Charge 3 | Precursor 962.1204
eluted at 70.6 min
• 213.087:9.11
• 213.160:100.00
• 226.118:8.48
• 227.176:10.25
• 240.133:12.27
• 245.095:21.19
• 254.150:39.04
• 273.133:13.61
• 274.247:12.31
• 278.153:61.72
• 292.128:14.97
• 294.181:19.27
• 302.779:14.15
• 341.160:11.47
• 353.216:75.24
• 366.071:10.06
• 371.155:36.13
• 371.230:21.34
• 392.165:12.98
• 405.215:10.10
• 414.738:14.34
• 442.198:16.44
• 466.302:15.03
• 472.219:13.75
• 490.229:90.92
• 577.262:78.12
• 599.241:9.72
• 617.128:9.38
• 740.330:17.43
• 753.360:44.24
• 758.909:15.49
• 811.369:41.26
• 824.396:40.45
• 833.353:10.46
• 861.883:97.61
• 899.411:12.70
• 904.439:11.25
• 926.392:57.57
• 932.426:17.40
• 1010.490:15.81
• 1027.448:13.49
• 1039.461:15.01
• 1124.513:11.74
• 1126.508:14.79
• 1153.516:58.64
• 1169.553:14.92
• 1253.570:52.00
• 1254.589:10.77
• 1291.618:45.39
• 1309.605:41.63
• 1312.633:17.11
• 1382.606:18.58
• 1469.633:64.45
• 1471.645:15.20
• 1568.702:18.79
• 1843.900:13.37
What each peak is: 213.087 PD internal, 213.160 b(2), 227.176 II internal, 245.095 PM[+15.9949] internal, 278.153 y(2), 371.155 PSAD internal, 392.165 PM[+15.9949]F internal, 466.302 b(5)-18, 472.219 y(4)-18, 490.229 y(4), 577.262 y(5), 740.330 y(6), 811.369 y(7), 926.392 y(8), 1039.461 y(9), 1153.516 y(10), 1309.605 y(12), 1469.633 y(13), 1568.702 y(14)
Possible sequences:
* VIISAPSADAPM[+15.9949]FVC[+57.0215]GVNLDAYSPDMK [probable]
Calculated monoisotopic mass: 2883.3493 Da | Error: -3.4 ppm | Matched intensity: 49% | Backbone bonds with an ion: 12 of 26 | Species: Drosophila melanogaster | Measured neutral mass: 2883.339 Da | Order taken from the database: V1-I2, I3-F13, G16-V17, P24-D25, M26-K27

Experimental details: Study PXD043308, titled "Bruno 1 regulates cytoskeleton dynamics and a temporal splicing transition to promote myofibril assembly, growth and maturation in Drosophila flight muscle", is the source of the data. The sample analysed here came from Drosophila melanogaster. Experimental condition: material: flight muscle. The proteins had been digested by trypsin. Instrument: Q Exactive HF, HCD.